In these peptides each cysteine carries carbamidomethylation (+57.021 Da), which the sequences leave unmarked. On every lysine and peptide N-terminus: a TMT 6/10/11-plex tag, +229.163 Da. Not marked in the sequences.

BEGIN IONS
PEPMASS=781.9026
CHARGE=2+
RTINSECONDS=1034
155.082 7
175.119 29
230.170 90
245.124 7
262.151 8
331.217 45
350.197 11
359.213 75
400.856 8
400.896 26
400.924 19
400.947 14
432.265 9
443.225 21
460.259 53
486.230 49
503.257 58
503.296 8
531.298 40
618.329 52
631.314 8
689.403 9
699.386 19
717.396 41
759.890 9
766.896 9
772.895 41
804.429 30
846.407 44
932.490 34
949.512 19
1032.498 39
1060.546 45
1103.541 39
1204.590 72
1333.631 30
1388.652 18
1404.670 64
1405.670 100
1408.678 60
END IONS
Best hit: ETASVSQQPGSSR - high, 99%
Mods: only the fixed ones
Formula: C60[13C]4H108N19[15N]O25
Calculated mass: 1561.7899 Da
Precursor mass error: +0.5 ppm
Backbone bonds with an ion: 10 of 12
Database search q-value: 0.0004
Precursor neutral mass: 1561.791 Da
Residues whose order the peaks leave open: P9-S11
Fragment assignments: 175.119: y(1) | 262.151: y(2) | 503.257: y(5) | 631.314: y(6) | 846.407: y(8) | 1032.498: y(10) | 1103.541: y(11) | 1204.590: y(12) | 359.213: b(1) | 460.259: b(2) | 531.298: b(3) | 618.329: b(4) | 717.396: b(5) | 804.429: b(6) | 932.490: b(7) | 1060.546: b(8) | 245.124: y(2)-17 | 486.230: y(5)-17 | 699.386: b(5)-18 | 331.217: a(1) | 432.265: a(2) | 689.403: a(5) | 772.895: prec-18^2 | 155.082: int. PG | 443.225: int. VSQQ | 230.170: whole tag

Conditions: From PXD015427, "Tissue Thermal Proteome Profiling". The analysed material came from Rattus norvegicus. The digesting enzyme was trypsin. The instrument in this experiment was Q Exactive; ions were fragmented by HCD.